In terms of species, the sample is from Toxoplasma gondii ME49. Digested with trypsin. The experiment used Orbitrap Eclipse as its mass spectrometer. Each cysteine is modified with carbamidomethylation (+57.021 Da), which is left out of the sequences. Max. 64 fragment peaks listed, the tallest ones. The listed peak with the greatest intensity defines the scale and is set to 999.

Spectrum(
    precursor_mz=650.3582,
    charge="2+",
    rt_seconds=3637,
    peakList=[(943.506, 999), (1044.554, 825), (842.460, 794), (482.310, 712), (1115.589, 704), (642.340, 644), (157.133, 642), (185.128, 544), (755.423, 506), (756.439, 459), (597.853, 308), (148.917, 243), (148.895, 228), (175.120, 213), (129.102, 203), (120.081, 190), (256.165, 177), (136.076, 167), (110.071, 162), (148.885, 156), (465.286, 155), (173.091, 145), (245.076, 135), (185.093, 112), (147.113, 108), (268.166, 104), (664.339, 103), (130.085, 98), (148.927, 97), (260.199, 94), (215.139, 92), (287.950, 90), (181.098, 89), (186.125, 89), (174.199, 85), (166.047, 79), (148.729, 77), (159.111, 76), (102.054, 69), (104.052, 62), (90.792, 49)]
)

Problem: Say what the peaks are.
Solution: 157.133: a_2 | 173.091: internal AT | 175.120: y_1 | 185.128: b_2 | 256.165: b_3 | 465.286: y_4-NH3 | 482.310: y_4 | 642.340: y_5 | 755.423: y_6 | 842.460: y_7 | 943.506: y_8 | 1044.554: y_9 | 1115.589: y_10

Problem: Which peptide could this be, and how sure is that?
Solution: ALATTSLCPPLR (firm, 99%)

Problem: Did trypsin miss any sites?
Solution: No.